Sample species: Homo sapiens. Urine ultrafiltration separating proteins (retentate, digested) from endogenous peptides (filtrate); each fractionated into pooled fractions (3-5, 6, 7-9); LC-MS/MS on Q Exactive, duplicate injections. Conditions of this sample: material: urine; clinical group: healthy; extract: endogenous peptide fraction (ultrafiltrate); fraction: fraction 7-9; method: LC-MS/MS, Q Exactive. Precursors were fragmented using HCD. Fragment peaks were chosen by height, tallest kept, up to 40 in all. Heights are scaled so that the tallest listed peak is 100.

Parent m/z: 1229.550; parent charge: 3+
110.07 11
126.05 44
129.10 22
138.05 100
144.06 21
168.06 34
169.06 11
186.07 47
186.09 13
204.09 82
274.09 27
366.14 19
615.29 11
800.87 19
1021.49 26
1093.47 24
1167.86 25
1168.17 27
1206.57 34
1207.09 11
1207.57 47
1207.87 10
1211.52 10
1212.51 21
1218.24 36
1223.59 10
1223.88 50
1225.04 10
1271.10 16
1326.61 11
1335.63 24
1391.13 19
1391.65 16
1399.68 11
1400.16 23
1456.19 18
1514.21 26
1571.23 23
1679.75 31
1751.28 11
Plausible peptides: {"GQGSSEDDLQEEEQIEQAIKEHLNQGSSQETDK": "probable, 90%"}
PTMs: none
Share of listed intensity explained: 36%
Cleavages seen: 10 of 32
Protein match: Secretogranin-2 (SCG2, P13521)
Position in protein: 529-561
Protein's organism: Homo sapiens
Observed mass: 3685.628 Da
Order not fixed by the main ion series: G1-Q2, G3-E6, E12-I15, E16-I19, K20-H22, N24-K33
Peaks accounted for: 110.07 imm(H), 129.10 y1-H2O, 169.06 b2-NH3, 186.09 b2, 800.87 y14²⁺, 1021.49 y18²⁺, 1093.47 y10, 1167.86 y31³⁺, 1206.57 y11, 1223.88 parent-NH3³⁺, 1271.10 y22²⁺, 1326.61 y12-NH3, 1335.63 y23²⁺, 1391.13 y24-NH3²⁺, 1399.68 y24²⁺, 1456.19 y25²⁺, 1571.23 y27²⁺, 1751.28 y31²⁺